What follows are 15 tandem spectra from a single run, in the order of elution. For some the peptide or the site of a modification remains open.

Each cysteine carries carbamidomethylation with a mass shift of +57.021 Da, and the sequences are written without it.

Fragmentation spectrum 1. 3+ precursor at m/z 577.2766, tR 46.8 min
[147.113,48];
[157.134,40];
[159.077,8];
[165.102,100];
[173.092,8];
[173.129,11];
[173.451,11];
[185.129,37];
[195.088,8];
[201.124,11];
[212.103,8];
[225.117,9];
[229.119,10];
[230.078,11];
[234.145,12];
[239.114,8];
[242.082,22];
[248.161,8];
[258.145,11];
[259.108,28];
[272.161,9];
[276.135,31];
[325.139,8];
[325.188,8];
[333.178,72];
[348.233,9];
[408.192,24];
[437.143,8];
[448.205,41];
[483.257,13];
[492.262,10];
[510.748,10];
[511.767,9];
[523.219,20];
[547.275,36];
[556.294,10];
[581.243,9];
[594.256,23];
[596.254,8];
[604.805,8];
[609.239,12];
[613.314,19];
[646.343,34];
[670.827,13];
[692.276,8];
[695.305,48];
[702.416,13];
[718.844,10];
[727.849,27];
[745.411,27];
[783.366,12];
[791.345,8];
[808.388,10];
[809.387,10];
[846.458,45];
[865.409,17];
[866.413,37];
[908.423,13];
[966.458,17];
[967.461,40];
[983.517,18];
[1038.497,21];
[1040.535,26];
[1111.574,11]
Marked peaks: [(147.113, "y1"), (333.178, "y3"), (448.205, "y4"), (547.275, "y5"), (646.343, "y6"), (745.411, "y7"), (846.458, "y8"), (983.517, "y9"), (492.262, "y9^2"), (1040.535, "y10"), (1111.574, "y11"), (556.294, "y11^2"), (613.314, "y12^2"), (670.827, "y13^2"), (276.135, "b2"), (258.145, "y2-H2O"), (483.257, "y9-H2O^2"), (511.767, "y10-H2O^2"), (604.805, "y12-NH3^2"), (259.108, "b2-NH3"), (865.409, "precursor^2"), (173.129, "int(TV-CO)"), (195.088, "int(GH)"), (201.124, "int(TV)"), (230.078, "int(N[Deamidated]N)"), (239.114, "int(HT)")]
Assignment: FQGGN[Deamidated]NAGHTVVVDGEK
ID confidence: 90%
Competing matches: FQGGNN[Deamidated]AGHTVVVDGEK (5%)
Bonds covered: 13 of 16
Organism: Fusobacterium nucleatum

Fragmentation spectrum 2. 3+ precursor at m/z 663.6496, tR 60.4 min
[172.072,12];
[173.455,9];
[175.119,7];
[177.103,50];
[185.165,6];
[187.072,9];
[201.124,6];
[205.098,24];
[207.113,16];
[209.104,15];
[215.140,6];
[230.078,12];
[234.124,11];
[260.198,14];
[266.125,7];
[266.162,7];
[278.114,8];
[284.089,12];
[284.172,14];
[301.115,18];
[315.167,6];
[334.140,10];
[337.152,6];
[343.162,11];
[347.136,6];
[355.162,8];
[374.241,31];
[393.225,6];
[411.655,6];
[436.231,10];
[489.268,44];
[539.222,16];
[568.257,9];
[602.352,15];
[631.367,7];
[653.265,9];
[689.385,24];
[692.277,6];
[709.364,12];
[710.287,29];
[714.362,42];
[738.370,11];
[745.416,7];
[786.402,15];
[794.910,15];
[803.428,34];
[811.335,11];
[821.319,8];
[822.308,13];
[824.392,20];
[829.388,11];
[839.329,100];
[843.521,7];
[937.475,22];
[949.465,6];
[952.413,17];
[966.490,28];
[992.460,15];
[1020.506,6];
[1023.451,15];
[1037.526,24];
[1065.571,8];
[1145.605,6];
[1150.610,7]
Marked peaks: [(260.198, "y2"), (374.241, "y3"), (489.268, "y4"), (602.352, "y5"), (689.385, "y6"), (803.428, "y7"), (966.490, "y8"), (1037.526, "y9"), (1150.610, "y10"), (209.104, "b2"), (266.125, "b3"), (539.222, "b6"), (653.265, "b7"), (710.287, "b8"), (839.329, "b9"), (952.413, "b10"), (1023.451, "b11"), (786.402, "y7-NH3"), (949.465, "y8-NH3"), (1020.506, "y9-NH3"), (692.277, "b8-H2O"), (347.136, "b8-NH3^2"), (821.319, "b9-H2O"), (822.308, "b9-NH3"), (411.655, "b9-NH3^2"), (811.335, "a9"), (172.072, "int(NG)"), (187.072, "int(GE)"), (201.124, "int(SL)"), (230.078, "int(N[Deamidated]N)"), (278.114, "int(YN)"), (301.115, "int(GEN)"), (315.167, "int(NSL)"), (343.162, "int(LN[Deamidated]N)")]
Assignment: AHGSGENGEIAYNSLN[Deamidated]NIK
ID confidence: 90%
Competing matches: AHGSGENGEIAYNSLNN[Deamidated]IK (5%)
Bonds covered: 14 of 18
Organism: Fusobacterium nucleatum

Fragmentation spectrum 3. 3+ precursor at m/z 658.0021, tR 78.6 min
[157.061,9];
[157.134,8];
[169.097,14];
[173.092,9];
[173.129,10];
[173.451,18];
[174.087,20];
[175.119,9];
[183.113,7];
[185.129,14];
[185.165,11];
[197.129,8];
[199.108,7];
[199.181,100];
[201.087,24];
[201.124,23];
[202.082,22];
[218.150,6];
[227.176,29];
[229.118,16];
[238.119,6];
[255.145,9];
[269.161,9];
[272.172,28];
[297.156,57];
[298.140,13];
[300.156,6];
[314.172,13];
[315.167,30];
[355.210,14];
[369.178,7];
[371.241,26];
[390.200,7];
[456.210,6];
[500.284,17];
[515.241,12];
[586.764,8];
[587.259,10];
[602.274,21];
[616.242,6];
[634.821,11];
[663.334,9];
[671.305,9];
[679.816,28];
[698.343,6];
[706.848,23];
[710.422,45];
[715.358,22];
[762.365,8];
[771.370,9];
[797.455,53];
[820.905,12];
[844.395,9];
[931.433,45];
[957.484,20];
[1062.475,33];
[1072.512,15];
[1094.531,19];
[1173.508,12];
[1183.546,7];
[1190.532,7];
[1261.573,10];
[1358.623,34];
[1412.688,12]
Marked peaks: [(634.821, "y11^2"), (663.334, "y12^2"), (202.082, "b2"), (174.087, "a2")]
Assignment: SNKNSIGIFGDNSNINFK as its M+3 isotope
ID confidence: 40%

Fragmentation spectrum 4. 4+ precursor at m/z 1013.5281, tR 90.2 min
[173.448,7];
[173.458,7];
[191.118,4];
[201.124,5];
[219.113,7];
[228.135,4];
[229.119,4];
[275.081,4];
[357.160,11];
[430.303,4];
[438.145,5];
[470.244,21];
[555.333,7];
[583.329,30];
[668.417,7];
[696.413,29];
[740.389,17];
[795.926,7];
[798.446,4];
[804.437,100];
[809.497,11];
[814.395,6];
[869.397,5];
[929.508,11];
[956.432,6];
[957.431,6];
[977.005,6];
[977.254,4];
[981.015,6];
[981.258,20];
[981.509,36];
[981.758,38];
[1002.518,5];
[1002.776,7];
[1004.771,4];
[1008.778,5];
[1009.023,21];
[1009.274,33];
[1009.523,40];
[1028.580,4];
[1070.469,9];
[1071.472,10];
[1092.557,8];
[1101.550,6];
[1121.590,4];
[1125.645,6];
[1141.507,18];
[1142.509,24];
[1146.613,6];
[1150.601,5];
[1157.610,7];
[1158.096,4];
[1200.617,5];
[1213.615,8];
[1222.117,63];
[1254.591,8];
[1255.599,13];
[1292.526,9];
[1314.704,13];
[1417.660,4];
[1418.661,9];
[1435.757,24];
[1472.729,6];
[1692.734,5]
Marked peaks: [(1314.704, "y12"), (804.437, "y14^2"), (981.015, "y36^4"), (1222.117, "b23^2"), (1200.617, "y11-NH3"), (795.926, "y14-NH3^2"), (1213.615, "b23-NH3^2"), (1472.729, "b27-NH3^2"), (1008.778, "precursor-H2O^4"), (1009.023, "precursor-NH3^4"), (357.160, "int(PQM)"), (981.258, "y36^4 13C"), (981.509, "y36^4 13C2"), (981.758, "y36^4 13C3"), (1009.274, "precursor-NH3^4 13C"), (1009.523, "precursor-NH3^4 13C2")]
Assignment: ERQLGMTRPAFGGNLMATIVSPDHRPQMATVRPGVMK as its M+1 isotope
ID confidence: 55%

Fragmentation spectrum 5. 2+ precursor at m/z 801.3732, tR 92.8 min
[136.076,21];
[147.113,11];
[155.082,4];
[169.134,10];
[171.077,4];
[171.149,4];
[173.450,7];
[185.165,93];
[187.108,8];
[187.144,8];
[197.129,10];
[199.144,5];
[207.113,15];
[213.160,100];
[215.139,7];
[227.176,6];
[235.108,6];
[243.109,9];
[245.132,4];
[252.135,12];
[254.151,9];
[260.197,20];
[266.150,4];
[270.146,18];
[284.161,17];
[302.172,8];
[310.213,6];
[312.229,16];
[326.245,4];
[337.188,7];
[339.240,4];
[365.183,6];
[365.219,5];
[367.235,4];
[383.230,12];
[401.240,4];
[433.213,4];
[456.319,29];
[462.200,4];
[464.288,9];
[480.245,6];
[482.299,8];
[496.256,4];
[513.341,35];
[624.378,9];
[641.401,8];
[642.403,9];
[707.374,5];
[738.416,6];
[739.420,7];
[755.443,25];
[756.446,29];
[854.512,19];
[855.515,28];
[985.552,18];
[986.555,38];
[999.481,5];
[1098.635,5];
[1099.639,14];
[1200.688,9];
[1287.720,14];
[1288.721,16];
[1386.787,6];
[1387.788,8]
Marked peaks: [(147.113, "y1"), (480.245, "y4"), (707.374, "y6"), (999.481, "y8"), (235.108, "b2"), (207.113, "a2"), (136.076, "immonium Y")]
Assignment: AYFGYYEVQGFEK as its M+1 isotope
ID confidence: 70%

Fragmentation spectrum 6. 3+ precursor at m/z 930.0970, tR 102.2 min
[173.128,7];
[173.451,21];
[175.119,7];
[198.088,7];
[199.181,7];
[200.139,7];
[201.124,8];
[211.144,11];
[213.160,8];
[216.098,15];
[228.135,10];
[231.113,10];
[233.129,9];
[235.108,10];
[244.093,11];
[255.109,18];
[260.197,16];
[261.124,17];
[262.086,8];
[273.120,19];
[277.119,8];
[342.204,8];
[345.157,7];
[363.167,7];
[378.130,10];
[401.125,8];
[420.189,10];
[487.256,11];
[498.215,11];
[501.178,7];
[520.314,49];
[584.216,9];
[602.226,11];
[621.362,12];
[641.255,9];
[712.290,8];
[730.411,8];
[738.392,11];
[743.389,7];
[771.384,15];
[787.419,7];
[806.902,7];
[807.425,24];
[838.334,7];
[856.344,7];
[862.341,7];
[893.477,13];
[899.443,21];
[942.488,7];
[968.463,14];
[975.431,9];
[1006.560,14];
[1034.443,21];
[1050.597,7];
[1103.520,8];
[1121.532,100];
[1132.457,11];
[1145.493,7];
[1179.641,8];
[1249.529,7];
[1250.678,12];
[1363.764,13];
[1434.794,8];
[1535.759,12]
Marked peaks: [(260.197, "y2"), (730.411, "y6"), (893.477, "y7"), (1006.560, "y8"), (641.255, "b6"), (712.290, "b7"), (856.344, "b9"), (1132.457, "b11"), (838.334, "b9-H2O")]
Assignment: SGHETEAGSFEFCNEVLYENLNIK as its M+1 isotope
ID confidence: 85%
Bonds covered: 8 of 23
Organism: Fusobacterium nucleatum

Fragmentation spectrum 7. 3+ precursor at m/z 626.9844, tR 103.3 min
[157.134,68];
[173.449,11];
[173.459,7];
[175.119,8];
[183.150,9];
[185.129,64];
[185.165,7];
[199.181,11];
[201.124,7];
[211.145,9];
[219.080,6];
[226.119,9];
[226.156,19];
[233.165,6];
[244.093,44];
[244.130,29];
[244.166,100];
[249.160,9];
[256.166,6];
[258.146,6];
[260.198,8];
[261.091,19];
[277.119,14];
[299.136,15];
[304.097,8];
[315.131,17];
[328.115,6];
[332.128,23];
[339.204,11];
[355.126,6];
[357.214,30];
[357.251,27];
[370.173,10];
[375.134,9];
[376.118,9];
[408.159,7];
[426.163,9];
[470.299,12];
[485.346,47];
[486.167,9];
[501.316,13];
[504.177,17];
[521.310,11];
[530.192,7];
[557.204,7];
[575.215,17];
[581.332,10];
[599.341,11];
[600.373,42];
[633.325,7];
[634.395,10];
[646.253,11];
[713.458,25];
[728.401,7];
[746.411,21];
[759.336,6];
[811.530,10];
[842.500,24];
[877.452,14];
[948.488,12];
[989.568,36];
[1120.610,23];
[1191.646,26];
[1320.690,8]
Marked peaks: [(244.166, "y2"), (357.251, "y3"), (485.346, "y4"), (600.373, "y5"), (713.458, "y6"), (842.500, "y7"), (989.568, "y8"), (1120.610, "y9"), (1191.646, "y10"), (1320.690, "y11"), (185.129, "b2"), (256.166, "b3"), (759.336, "b8"), (226.156, "y2-H2O"), (157.134, "a2"), (183.150, "int(LP-CO)"), (211.145, "int(LP)"), (244.093, "int(AGD)"), (244.130, "int(N[Deamidated]K)"), (261.091, "int(ME)"), (277.119, "int(FE)"), (304.097, "int(GDM)"), (315.131, "int(AAGD)"), (332.128, "int(MEA)"), (357.214, "int(LN[Deamidated]K)"), (375.134, "int(AGDM)"), (376.118, "int(DME)"), (408.159, "int(MFE)"), (470.299, "int(LN[Deamidated]KL)")]
Assignment: IAAGDMEAMFELN[Deamidated]KLPK
ID confidence: 98%
Bonds covered: 12 of 16
Organism: Fusobacterium nucleatum

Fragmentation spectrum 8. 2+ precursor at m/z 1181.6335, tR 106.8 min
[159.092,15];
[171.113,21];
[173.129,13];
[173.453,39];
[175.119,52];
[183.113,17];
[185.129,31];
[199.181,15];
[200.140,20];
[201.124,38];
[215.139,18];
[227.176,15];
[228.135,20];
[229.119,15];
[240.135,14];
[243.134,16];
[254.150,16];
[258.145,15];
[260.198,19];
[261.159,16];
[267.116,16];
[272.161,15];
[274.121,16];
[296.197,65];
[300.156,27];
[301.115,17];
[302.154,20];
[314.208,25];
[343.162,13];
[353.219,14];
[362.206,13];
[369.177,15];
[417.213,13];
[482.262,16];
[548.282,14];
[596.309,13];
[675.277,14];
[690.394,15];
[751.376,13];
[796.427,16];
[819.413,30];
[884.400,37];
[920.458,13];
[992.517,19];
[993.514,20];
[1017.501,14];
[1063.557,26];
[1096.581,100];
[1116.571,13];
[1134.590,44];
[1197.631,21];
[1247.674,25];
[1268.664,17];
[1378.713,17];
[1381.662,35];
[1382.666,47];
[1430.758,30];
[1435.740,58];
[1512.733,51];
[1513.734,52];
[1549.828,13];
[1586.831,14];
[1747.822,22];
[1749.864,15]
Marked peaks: [(362.206, "y4"), (548.282, "y5"), (690.394, "y6"), (992.517, "y9"), (1063.557, "y10"), (1134.590, "y11"), (1247.674, "y12"), (1378.713, "y13"), (1435.740, "y14"), (201.124, "b2"), (314.208, "b3"), (200.140, "y2-H2O"), (1116.571, "y11-H2O"), (183.113, "b2-H2O"), (296.197, "b3-H2O"), (796.427, "b8-H2O"), (173.129, "a2"), (240.135, "int(SIG-H2O)"), (258.145, "int(SIG)"), (300.156, "int(IGE)"), (301.115, "int(GEN)"), (302.154, "int(IGM)"), (159.092, "immonium W"), (993.514, "y9 13C")]
Assignment: ISLIGENSIGMIAANTSK[Methyl]WGSAK
ID confidence: 90%
Bonds covered: 11 of 22
Organism: Fusobacterium nucleatum

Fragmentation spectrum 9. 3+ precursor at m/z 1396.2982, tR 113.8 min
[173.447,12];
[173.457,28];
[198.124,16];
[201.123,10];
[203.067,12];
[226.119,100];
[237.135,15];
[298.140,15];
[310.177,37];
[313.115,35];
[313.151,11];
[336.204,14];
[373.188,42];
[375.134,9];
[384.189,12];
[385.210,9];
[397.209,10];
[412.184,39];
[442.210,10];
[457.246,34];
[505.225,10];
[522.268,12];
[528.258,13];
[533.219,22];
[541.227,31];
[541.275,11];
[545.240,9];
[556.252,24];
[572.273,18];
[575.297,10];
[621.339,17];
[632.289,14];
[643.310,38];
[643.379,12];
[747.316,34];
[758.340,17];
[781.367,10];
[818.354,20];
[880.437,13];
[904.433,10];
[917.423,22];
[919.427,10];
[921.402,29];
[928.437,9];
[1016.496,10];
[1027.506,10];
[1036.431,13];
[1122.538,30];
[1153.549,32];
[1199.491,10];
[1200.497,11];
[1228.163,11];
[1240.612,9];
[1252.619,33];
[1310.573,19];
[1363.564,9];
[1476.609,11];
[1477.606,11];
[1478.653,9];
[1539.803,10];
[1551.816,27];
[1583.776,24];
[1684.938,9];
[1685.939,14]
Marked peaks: [(310.177, "y2"), (457.246, "y3"), (572.273, "y4"), (643.310, "y5"), (758.340, "y6"), (921.402, "y7"), (1036.431, "y8"), (1199.491, "y9"), (1476.609, "y11"), (1310.573, "y21^2"), (203.067, "b2"), (313.151, "y5-H2O^2"), (298.140, "b3-H2O"), (336.204, "int(VVH)"), (373.188, "int(PQF)"), (375.134, "int(CVD)"), (385.210, "int(VDAV)"), (533.219, "int(PQFC)"), (556.252, "int(PYGTH)"), (632.289, "int(PQFCV)"), (747.316, "int(PQFCVD)"), (1200.497, "y9 13C"), (1477.606, "y11 13C")]
Assignment: N[Deamidated]SIPQFCVDAVVHVPYGTHPSQLYNYYDYDADFYK
ID confidence: 45%
Competing matches: NSIPQFCVDAVVHVPYGTHPSQLYNYYDYDADFYK as its M+1 isotope (15%)

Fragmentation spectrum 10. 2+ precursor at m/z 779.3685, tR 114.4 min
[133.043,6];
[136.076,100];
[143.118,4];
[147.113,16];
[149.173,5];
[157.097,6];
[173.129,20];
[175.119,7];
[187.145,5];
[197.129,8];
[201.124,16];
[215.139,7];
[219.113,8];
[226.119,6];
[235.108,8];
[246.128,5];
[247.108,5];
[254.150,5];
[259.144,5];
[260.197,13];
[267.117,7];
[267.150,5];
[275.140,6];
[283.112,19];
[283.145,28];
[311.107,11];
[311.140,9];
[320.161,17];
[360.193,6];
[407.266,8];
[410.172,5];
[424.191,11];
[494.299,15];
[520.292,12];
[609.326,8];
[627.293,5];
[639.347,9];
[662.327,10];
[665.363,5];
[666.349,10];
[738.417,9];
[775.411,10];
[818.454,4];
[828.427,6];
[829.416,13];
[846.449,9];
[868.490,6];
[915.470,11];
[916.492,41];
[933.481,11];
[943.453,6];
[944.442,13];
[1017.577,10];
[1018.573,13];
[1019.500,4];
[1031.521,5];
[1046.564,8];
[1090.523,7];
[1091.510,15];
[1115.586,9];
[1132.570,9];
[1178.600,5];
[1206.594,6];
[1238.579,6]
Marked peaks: [(147.113, "y1"), (260.197, "y2"), (407.266, "y3"), (494.299, "y4"), (609.326, "y5"), (666.349, "y6"), (829.416, "y7"), (944.442, "y8"), (1091.510, "y9"), (1238.579, "y10"), (157.097, "b2"), (320.161, "b3"), (410.172, "int(FFD)"), (136.076, "immonium Y")]
Assignment: GVYFFDYGN[Deamidated]SFLK
ID confidence: 99%
Bonds covered: 11 of 12
Organism: Fusobacterium nucleatum

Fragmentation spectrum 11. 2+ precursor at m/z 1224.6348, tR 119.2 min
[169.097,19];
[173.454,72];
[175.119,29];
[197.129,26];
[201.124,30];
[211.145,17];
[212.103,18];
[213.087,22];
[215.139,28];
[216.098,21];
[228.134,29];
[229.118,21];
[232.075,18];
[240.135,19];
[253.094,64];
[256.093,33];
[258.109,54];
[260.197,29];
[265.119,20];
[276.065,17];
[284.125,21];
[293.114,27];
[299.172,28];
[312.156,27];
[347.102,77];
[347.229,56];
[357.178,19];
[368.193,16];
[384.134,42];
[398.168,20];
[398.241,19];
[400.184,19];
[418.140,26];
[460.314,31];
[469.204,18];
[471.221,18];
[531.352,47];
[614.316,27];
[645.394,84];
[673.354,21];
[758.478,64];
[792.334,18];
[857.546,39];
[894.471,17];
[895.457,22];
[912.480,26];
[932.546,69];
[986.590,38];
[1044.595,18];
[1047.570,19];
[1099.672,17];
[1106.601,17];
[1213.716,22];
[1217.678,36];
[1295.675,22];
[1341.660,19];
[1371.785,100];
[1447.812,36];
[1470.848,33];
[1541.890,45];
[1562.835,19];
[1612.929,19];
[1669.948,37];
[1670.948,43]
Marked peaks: [(260.197, "y2"), (347.229, "y3"), (460.314, "y4"), (531.352, "y5"), (645.394, "y6"), (758.478, "y7"), (857.546, "y8"), (986.590, "y9"), (1099.672, "y10"), (1213.716, "y11"), (1371.785, "y13"), (1470.848, "y14"), (1541.890, "y15"), (1612.929, "y16"), (1669.948, "y17"), (258.109, "b3"), (228.134, "int(VGA)"), (299.172, "int(INA)"), (357.178, "int(NLE)"), (398.241, "int(VINA)"), (1670.948, "y17 13C")]
Assignment: GAEYSN[Deamidated]GVGAAVGTNLEVINALSLK
ID confidence: 90%
Bonds covered: 16 of 24
Organism: Fusobacterium nucleatum

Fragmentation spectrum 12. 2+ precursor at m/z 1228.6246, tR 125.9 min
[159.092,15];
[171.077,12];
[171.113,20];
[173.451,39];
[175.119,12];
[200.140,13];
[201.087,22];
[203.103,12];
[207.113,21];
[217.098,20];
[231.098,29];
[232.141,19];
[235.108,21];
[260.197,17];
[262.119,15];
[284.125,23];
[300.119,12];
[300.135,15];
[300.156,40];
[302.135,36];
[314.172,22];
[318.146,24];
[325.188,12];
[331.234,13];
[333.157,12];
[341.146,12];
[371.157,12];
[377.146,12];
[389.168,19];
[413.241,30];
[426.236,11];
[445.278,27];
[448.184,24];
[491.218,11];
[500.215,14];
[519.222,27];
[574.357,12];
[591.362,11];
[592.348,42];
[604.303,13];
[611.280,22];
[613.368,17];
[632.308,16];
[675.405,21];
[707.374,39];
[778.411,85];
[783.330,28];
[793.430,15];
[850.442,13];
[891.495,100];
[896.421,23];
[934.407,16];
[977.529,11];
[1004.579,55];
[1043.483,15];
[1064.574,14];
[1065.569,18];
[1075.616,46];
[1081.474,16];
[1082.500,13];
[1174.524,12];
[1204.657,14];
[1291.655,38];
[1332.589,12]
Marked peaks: [(574.357, "y6"), (675.405, "y7"), (1065.569, "y10"), (1291.655, "y12"), (159.092, "immonium W")]
Assignment: WYPLNTLYNPENFETGTGIVK
ID confidence: 60%

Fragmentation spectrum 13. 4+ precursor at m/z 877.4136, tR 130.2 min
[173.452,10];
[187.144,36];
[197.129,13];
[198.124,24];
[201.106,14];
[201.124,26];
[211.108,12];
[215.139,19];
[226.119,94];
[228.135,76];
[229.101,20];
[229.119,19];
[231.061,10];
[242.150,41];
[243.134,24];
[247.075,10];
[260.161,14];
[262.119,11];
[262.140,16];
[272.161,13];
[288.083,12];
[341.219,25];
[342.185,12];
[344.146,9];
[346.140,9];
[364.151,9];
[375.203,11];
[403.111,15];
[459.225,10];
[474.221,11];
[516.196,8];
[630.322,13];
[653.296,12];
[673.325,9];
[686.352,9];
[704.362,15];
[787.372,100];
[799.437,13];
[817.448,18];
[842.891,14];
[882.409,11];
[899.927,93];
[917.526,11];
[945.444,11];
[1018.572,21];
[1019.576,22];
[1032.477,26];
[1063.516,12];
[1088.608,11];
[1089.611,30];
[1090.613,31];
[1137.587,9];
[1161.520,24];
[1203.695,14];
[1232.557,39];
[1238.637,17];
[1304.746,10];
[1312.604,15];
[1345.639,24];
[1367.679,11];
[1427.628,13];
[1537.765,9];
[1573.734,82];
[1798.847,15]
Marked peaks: [(262.140, "y2"), (474.221, "y4"), (630.322, "y5"), (945.444, "y7"), (1032.477, "y8"), (1161.520, "y9"), (1232.557, "y10"), (1345.639, "y11"), (673.325, "y11^2"), (1573.734, "y13"), (787.372, "y13^2"), (1798.847, "y15"), (899.927, "y15^2"), (228.135, "b2"), (341.219, "b3"), (704.362, "b6"), (817.448, "b7"), (229.101, "y4-NH3^2"), (842.891, "y14-NH3^2"), (211.108, "b2-NH3"), (686.352, "b6-H2O"), (799.437, "b7-H2O"), (187.144, "int(TL-CO)"), (197.129, "int(TL-H2O)"), (198.124, "int(PQ-CO)"), (201.124, "int(DL-CO)"), (215.139, "int(TL)"), (226.119, "int(PQ)"), (229.119, "int(DL)"), (231.061, "int(DD)"), (242.150, "int(QI)"), (288.083, "int(DDG)"), (342.185, "int(PML)"), (344.146, "int(DLD)"), (346.140, "int(FDT-H2O)"), (364.151, "int(FDT)"), (403.111, "int(DDDG)")]
Assignment: VQIFDTLM[Oxidation]DLDDDGIPQPMLAESWERPDDK as its M+1 isotope
ID confidence: 90%
Bonds covered: 14 of 29
Organism: Fusobacterium nucleatum

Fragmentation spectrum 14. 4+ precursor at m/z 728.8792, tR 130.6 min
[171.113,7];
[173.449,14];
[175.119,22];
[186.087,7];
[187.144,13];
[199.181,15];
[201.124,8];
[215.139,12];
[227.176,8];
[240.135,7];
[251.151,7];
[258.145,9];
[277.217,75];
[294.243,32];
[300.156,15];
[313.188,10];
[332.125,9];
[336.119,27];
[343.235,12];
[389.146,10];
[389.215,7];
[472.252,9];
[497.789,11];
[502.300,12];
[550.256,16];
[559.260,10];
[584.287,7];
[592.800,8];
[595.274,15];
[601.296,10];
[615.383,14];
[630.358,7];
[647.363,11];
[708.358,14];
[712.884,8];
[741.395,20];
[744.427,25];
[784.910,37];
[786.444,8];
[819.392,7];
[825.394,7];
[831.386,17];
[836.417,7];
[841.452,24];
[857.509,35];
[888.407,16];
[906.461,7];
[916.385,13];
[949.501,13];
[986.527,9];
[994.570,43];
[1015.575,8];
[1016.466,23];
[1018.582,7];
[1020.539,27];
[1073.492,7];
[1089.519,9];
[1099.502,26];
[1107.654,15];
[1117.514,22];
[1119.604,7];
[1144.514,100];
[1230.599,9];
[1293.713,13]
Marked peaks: [(175.119, "y1"), (389.215, "y3"), (502.300, "y4"), (615.383, "y5"), (744.427, "y6"), (857.509, "y7"), (994.570, "y8"), (497.789, "y8^2"), (1107.654, "y9"), (1293.713, "y11"), (647.363, "y11^2"), (712.884, "y12^2"), (741.395, "y13^2"), (784.910, "y14^2"), (841.452, "y15^2"), (472.252, "b4"), (601.296, "b5"), (831.386, "b7"), (888.407, "b8"), (1016.466, "b9"), (1117.514, "b10"), (559.260, "b10^2"), (1230.599, "b11"), (1099.502, "b10-H2O"), (550.256, "b10-H2O^2"), (1089.519, "a10"), (186.087, "int(GQ)"), (187.144, "int(TI-CO)"), (199.181, "int(II-CO)"), (201.124, "int(IS)"), (215.139, "int(TI)"), (227.176, "int(II)"), (240.135, "int(ISG-H2O)"), (251.151, "int(LH)"), (258.145, "int(ISG)"), (300.156, "int(GEL)")]
Assignment: VRTDEETGQTIISGMGELHLEIIVDR as its M+1 isotope
ID confidence: 99%
Bonds covered: 19 of 25
Organism: Fusobacterium nucleatum

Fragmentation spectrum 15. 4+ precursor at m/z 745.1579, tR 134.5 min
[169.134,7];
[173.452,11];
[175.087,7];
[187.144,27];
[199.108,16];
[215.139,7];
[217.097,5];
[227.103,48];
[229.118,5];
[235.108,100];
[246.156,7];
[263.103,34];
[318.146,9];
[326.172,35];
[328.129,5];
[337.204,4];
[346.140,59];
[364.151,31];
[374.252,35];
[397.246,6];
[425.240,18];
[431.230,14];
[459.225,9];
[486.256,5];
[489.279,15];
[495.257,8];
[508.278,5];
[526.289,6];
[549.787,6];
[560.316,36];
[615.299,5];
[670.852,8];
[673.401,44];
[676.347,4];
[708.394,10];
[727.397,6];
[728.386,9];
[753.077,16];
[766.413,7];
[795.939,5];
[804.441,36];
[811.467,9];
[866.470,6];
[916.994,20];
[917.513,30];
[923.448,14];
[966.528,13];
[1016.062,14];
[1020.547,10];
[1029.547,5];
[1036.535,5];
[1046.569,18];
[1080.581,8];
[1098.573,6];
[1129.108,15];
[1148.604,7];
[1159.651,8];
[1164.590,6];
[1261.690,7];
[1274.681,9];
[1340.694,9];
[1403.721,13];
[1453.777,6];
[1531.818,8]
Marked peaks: no ion series assigned
Assignment: no reliable match

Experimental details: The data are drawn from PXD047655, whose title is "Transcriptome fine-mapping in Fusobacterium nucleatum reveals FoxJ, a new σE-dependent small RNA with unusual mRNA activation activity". Taxonomy: Fusobacterium nucleatum subsp. nucleatum ATCC 23726. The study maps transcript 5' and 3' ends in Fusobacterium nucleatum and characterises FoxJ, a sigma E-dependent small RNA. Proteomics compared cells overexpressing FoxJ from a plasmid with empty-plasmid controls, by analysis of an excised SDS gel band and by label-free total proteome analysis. Conditions of this sample: strain: ATCC 23726; material: cells; genome: NZ_CP028109.1. The digestion used trypsin. The measurements used Orbitrap Fusion as the mass spectrometer and HCD for fragmentation.